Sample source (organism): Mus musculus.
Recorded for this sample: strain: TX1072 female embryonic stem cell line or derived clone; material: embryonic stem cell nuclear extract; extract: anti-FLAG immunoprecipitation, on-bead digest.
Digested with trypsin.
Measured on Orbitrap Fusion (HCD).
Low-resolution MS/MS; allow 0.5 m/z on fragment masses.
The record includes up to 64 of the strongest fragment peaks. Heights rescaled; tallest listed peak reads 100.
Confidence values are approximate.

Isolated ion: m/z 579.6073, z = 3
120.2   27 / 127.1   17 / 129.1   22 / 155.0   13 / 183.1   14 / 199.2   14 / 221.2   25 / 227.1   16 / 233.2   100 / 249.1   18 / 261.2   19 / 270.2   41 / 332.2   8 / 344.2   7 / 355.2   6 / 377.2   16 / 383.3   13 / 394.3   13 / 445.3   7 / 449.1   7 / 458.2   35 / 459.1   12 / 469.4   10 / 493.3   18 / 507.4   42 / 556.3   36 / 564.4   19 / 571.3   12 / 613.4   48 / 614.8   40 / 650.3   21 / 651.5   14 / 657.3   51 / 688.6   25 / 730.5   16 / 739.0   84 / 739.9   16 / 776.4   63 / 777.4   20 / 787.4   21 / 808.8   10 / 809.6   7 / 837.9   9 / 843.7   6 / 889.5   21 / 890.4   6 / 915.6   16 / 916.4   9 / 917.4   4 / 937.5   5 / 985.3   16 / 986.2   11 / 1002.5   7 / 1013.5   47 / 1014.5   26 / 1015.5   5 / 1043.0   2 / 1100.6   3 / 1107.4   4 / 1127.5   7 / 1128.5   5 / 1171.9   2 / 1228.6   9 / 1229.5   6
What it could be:
#1 FITFTNPEHASDAMR - near certain, 99%
Modified residues: none | Bond coverage: 8 of 14 | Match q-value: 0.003 | Source protein: RNA-binding protein 3 (Rbm3, O89086) | Residues: 51-65 | Protein's organism: Mus musculus | Measured neutral mass: 1735.800 Da | Peptide ends: one end was not made by the enzyme | Order not fixed by the main ion series: F1-I2, P7-E8, A10-D12, A13-R15
Peak assignments:
233.2: a2
739.0: y13^2
1013.5: y9
507.4: y9^2
614.8: y11^2
120.2: immonium F
1014.5: y9 isotope
688.6: y12^2
787.4: y7
650.3: y6
261.2: b2
564.4: y10^2
377.2: y3
394.3: y7^2
1228.6: y11
344.2: b3-H2O
1127.5: y10
1229.5: y11 isotope
1128.5: y10 isotope